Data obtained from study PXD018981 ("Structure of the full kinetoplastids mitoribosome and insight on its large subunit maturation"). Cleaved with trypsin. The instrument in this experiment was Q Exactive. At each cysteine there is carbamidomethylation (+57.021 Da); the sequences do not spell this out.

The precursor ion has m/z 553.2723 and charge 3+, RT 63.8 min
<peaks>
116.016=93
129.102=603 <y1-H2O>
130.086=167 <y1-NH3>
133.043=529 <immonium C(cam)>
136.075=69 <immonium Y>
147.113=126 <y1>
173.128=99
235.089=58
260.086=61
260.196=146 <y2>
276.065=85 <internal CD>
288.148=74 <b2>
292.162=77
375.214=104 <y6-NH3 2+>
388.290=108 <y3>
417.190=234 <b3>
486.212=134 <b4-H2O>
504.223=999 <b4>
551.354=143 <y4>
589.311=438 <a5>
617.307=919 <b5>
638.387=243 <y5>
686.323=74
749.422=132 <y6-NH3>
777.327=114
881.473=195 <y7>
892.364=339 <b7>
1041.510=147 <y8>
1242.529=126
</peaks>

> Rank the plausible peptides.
{"RMESLCDQSYKLK": "near certain, 99%"}

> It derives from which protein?
pyruvate dehydrogenase (acetyl-transferring) (LtaPh_1813400, A0A640KF87, Leishmania tarentolae), residues 59 to 71 (other genes whose proteins hold it: 4).